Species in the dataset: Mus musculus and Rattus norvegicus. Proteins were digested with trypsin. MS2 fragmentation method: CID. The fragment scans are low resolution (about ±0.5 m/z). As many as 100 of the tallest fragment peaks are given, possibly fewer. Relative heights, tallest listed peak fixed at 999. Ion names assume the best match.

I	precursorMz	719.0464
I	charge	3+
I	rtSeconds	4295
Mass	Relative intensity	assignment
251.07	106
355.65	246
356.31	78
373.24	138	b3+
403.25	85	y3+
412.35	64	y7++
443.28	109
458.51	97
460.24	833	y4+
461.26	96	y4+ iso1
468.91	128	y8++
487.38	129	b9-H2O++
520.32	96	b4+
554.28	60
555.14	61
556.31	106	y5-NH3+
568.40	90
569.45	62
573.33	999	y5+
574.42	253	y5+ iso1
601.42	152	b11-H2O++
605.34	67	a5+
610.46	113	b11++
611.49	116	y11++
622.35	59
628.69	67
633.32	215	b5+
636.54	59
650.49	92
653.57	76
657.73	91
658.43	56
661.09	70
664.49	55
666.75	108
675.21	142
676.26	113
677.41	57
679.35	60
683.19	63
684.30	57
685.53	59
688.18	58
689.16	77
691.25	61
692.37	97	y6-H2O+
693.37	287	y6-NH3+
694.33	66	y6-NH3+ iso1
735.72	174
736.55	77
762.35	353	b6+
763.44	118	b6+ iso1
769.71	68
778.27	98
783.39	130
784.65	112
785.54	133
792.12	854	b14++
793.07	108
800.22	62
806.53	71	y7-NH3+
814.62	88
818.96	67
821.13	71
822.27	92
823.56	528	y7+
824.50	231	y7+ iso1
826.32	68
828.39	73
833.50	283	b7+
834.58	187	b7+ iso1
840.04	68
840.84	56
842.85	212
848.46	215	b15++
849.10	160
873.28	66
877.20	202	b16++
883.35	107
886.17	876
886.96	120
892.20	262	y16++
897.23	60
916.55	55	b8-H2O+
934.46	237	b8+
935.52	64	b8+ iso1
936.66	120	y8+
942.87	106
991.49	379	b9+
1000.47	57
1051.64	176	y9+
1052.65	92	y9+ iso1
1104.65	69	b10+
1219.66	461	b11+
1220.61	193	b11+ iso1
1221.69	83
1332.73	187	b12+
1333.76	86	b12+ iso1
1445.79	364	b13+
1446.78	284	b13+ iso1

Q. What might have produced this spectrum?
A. RTDFLEATGLDLLHLGNNR
P(correct): 99%

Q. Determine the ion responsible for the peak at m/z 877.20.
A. The peak at m/z 877.20 is assigned to b16++, which represents the first 16 residues (RTDFLEATGLDLLHLG), charge 2+.

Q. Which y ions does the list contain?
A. y3, y4, y5, y7, y8, y9, y11 and y16.

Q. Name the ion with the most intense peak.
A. Peak m/z 573.33 -> y5+: the last 5 residues (LGNNR), charge 1+.